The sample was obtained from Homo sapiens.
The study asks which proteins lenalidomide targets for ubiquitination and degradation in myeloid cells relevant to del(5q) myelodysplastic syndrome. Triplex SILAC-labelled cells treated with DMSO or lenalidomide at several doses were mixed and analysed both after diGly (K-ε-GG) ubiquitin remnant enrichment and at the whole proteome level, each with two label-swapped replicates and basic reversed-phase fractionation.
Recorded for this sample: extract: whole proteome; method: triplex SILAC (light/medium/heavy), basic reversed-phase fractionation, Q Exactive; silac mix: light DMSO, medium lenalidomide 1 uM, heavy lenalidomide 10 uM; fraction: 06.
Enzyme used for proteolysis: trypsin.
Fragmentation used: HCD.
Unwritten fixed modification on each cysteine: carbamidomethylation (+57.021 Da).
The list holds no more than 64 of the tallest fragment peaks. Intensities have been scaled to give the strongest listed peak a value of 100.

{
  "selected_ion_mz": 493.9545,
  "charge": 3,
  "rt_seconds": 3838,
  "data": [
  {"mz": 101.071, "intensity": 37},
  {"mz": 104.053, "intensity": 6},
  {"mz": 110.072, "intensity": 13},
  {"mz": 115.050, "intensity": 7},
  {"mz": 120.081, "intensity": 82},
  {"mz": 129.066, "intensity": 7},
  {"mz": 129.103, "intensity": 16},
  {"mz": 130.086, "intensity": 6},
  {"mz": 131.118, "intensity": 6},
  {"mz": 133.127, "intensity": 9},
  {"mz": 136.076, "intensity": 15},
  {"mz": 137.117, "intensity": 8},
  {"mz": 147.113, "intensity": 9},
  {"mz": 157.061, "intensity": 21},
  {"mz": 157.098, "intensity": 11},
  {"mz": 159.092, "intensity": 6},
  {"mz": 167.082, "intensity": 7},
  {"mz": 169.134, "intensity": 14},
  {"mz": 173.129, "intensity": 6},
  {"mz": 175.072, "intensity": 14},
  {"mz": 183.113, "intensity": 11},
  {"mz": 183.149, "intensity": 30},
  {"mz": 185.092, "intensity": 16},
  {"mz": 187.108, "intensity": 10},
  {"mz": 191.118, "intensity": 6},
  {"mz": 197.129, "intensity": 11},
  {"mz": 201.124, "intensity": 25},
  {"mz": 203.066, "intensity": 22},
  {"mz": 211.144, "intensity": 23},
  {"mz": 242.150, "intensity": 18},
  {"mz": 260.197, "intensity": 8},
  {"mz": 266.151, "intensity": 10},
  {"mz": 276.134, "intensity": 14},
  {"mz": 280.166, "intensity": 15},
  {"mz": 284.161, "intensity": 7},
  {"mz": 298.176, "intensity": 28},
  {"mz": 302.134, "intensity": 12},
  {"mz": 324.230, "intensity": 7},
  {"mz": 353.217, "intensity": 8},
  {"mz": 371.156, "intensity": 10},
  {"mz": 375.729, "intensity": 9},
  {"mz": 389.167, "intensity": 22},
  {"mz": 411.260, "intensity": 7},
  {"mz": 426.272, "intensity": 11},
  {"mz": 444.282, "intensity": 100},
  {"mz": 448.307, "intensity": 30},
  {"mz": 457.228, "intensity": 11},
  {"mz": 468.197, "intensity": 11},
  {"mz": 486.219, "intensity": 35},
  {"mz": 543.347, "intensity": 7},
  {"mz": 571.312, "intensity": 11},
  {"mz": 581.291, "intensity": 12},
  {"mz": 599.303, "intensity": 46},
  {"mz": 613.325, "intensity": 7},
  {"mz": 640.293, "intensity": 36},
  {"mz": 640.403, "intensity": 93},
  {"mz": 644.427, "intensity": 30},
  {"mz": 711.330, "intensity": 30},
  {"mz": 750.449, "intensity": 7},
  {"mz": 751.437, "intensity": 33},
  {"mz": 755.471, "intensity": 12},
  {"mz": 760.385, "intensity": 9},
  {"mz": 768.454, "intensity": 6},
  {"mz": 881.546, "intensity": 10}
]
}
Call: SDVSPIIQPVPSIK - secure, 99%
Mods: none | Matched intensity: 67% | Protein: Ubiquitin carboxyl-terminal hydrolase 8 (USP8, P40818) | Position in protein: 389-402 | Organism: Homo sapiens | Observed mass: 1478.842 Da | Stretches of unproven order: S1-D2, P11-S12
Peaks accounted for: 101.071: imm. Q; 129.103: y1-18; 130.086: y1-17; 147.113: y1; 157.098: internal SP-28; 167.082: internal SP-18; 169.134: internal PV-28; 173.129: internal SI-28; 175.072: a2; 183.113: internal SI-18; 183.149: internal PI-28; 185.092: internal SP; 187.108: internal VS; 197.129: internal PV; 201.124: internal SI; 203.066: b2; 211.144: internal PI; 242.150: internal IQ; 260.197: y2; 266.151: internal VSP-18; 280.166: internal SPI-18; 284.161: internal VSP; 298.176: internal SPI; 302.134: b3; 324.230: internal PII; 371.156: b4-18; 375.729: y7-18(2+); 389.167: b4; 411.260: internal SPII; 426.272: y4-18; 444.282: y4; 486.219: b5; 543.347: y5; 571.312: a6; 581.291: b6-18; 599.303: b6; 640.403: y6; 750.449: y7-18; 751.437: y7-17; 768.454: y7; 881.546: y8